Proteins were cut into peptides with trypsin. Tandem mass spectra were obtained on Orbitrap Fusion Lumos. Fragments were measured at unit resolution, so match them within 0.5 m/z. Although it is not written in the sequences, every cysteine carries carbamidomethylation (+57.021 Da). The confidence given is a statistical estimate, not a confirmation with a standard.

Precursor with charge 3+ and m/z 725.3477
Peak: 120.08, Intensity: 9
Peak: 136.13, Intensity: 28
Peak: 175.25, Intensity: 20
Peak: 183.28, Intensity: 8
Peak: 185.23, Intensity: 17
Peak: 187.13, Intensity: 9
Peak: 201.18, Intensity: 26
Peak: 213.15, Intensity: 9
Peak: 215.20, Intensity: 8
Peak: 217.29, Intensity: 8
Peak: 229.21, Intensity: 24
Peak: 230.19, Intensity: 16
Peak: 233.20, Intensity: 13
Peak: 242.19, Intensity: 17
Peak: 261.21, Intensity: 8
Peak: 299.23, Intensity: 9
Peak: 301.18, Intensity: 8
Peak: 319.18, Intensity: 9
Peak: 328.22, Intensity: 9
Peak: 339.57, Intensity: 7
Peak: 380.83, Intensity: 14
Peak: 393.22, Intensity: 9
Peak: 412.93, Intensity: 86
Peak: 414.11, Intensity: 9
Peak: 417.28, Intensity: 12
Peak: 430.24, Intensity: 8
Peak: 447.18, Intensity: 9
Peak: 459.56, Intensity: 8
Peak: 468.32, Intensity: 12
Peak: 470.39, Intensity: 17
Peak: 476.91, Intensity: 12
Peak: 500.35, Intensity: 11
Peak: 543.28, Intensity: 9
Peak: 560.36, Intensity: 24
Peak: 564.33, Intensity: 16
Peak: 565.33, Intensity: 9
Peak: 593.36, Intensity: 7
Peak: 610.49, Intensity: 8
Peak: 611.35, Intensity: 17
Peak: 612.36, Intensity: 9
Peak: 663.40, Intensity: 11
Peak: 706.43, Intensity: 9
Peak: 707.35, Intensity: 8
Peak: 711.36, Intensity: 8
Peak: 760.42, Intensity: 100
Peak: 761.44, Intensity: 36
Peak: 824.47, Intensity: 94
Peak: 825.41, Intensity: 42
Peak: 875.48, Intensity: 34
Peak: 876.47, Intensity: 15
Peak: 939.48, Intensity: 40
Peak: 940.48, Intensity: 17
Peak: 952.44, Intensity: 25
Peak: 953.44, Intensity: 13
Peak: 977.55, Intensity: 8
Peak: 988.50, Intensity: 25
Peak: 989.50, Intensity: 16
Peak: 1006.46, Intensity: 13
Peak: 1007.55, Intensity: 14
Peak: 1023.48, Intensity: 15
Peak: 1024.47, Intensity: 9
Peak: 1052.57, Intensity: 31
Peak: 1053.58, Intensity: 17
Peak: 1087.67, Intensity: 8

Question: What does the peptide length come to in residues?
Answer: Number of residues: 18.

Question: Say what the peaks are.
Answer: 175.25 is y1+; 417.28 is y3+; 564.33 is y4+; 824.47 is y6+; 412.93 is y6++; 939.48 is y7+; 470.39 is y7++; 1052.57 is y8+; 242.19 is b2+; 299.23 is b3+; 560.36 is b5+; 952.44 is b8+; 1023.48 is b9+; 543.28 is b5-NH3+; 120.08 is F immonium; 136.13 is Y immonium; 825.41 is y6+ isotope; 940.48 is y7+ isotope; 953.44 is b8+ isotope; 1024.47 is b9+ isotope; 1053.58 is y8+ isotope

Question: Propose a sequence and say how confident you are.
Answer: LQGNFYNDAVIDPYM[Oxidation]LER
Confidence in the match: 99%

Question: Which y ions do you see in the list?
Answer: y1, y3, y4, y6, y7 and y8.

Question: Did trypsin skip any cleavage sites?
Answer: Missed cleavages: none.